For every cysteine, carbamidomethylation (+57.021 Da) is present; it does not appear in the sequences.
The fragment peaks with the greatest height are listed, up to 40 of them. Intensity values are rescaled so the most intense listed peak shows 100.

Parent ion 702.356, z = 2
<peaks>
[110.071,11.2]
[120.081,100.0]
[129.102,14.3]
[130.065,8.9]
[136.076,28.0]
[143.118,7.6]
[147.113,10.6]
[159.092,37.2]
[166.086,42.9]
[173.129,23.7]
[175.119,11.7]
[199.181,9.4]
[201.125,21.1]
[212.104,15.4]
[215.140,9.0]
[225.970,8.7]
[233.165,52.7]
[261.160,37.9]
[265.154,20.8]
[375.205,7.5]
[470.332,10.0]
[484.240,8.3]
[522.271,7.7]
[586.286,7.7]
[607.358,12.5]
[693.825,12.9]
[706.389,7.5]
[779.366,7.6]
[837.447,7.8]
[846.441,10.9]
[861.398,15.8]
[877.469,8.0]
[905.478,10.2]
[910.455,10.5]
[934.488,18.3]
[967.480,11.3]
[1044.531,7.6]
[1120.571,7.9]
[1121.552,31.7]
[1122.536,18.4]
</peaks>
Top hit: FLFGGLAGM(ox)GATVF
Confidence in the match: 99%
Molecular formula: C67H98N14O17S | Theoretical neutral mass: 1402.6955 Da | Bonds covered: 7 of 13 | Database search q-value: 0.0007 | Measured neutral mass: 1402.697 Da
Assigned peaks: immonium F = 120.081; y1 = 166.086; int(TV-CO) = 173.129; int(TV) = 201.125; a2 = 233.165; b2 = 261.160; y2 = 265.154; int(LFGG) = 375.205; b5 = 522.271; b7 = 706.389; b9 = 910.455; b10 = 967.480; b12-H2O = 1121.552

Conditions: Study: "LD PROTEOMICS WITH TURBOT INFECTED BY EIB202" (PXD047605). Taxonomy: Scophthalmus maximus. Turbot were injected intraperitoneally with PBS, live Edwardsiella piscicida EIB202, or inactivated EIB202 to test how immune stimulation changes the liver lipid droplet proteome. Liver lipid droplets were isolated 48 hours after injection and analysed by label-free quantitative proteomics. Conditions of this sample: material: liver lipid droplets; time: 48 hours post-injection; treatment: PBS injection (control). Digestion enzyme: trypsin. Spectra were acquired by HCD fragmentation; the instrument was Q Exactive HF.